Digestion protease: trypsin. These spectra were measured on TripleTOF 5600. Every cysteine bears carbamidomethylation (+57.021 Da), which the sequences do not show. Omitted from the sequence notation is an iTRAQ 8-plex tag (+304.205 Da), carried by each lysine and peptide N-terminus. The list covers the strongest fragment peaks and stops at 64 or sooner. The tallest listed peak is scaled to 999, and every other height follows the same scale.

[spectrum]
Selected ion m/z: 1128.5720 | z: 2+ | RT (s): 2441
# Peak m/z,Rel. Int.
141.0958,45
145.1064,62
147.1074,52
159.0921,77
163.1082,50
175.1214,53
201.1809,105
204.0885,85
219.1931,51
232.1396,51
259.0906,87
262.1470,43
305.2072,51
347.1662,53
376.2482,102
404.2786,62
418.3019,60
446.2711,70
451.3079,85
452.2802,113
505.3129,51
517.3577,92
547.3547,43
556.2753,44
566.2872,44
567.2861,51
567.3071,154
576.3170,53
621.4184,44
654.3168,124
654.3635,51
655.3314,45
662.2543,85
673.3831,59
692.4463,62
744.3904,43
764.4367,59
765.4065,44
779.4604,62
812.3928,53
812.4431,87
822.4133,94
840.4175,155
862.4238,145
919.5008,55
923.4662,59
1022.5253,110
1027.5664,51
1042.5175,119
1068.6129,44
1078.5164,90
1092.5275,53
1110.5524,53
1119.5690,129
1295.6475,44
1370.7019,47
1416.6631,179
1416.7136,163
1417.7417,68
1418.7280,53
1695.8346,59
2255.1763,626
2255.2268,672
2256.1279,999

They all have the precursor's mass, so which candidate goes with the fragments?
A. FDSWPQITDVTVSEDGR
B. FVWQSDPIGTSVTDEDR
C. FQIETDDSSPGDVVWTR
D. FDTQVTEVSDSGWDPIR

The answer is A.

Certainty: firm, 99%
Peak assignments:
y1 175.1214
y2 232.1396
y3 347.1662
y8 862.4238
b1 452.2802
b2 567.3071
b4 840.4175
b4-H2O 822.4133
immonium W 159.0921